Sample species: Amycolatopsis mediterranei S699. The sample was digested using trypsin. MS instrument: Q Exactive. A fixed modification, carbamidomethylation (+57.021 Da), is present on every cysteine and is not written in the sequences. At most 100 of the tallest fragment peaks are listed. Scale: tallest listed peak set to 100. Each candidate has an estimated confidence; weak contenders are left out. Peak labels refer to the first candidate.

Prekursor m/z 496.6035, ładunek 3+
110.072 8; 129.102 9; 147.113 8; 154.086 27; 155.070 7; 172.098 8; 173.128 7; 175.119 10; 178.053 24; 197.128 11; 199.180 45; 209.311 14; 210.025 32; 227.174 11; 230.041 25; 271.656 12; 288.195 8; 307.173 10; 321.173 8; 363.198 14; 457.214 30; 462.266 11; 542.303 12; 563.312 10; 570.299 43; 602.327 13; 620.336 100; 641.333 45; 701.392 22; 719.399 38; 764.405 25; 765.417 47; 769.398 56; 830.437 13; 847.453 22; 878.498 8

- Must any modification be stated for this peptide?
  None to report.

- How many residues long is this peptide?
  Length: 14 residues.

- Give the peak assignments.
  620.336 → y6
769.398 → b7
641.333 → b6
570.299 → b5
719.399 → y7
457.214 → b4
847.453 → y8
701.392 → y7-H2O
363.198 → y3
830.437 → y8-NH3
602.327 → y6-H2O
542.303 → a5
462.266 → y4
175.119 → y1
563.312 → y5
321.173 → b6++

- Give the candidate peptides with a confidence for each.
  GRENIAQVGTVTSR
Estimated confidence: 99%

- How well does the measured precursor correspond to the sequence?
  Expected m/z 496.6023; deviation +2.3 ppm.

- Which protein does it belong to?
  Chaperonin GroEL (groEL, A0A9R0U687), residues 139 to 152.

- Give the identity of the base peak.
  Peak m/z 620.336 -> y6: the last 6 residues (GTVTSR), charge 1+.